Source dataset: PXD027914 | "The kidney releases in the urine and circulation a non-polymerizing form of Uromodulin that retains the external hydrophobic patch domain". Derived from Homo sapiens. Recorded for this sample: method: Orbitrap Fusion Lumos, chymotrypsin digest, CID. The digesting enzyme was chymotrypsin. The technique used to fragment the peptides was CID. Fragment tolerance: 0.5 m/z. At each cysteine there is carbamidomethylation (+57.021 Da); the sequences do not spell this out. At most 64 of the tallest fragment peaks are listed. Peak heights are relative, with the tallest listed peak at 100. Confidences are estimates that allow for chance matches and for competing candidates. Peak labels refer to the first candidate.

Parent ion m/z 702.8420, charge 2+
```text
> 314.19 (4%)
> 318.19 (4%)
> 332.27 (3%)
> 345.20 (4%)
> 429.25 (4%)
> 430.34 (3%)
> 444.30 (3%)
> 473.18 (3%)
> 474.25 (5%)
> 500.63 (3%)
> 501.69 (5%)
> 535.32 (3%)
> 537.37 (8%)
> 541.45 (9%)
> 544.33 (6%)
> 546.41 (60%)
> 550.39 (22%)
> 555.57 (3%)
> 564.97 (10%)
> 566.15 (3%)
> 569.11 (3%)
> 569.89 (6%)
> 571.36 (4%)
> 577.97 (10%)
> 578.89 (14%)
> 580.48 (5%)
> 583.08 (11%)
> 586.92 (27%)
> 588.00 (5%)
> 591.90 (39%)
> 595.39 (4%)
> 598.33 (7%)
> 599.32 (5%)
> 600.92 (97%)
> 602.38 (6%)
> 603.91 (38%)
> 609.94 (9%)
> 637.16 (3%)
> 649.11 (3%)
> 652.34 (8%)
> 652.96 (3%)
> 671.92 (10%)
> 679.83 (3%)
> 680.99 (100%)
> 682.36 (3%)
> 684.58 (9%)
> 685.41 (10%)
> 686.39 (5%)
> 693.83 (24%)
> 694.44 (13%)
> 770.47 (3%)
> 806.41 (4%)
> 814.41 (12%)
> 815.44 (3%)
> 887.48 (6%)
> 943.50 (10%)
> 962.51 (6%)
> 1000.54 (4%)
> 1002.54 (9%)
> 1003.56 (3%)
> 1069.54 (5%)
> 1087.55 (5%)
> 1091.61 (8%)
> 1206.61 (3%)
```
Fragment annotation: 318.19: y(2)+ +IW, 806.41: y(7)+, 962.51: y(8)+ +R, 1091.61: y(9)+ +E, 546.41: y(9)++, 1206.61: y(10)+ +D, 603.91: y(10)++, 652.34: y(11)++ +P, 314.19: b(3)+ +TPD, 814.41: b(7)+, 943.50: b(8)+ +E, 1000.54: b(9)+ +G, 1087.55: b(10)+ +S, 600.92: b(11)++ +I, 444.30: y(4)-H2O+, 537.37: y(9)-H2O++, 1069.54: b(10)-H2O+, 571.36: a(5)+, 693.83: precursor-H2O++, 815.44: b(7)+ 13C
Rank 1: TPDERSKEGSIW 99%
Calculated monoisotopic mass: 1403.6681 Da
Precursor error: +1.0 ppm
Matched intensity: 43%
Protein: Vesicular integral-membrane protein VIP36 (LMAN2, Q12907)
Position in protein: 91-102
Neutral mass: 1403.669 Da
Order not fixed by the main ion series: S6-K7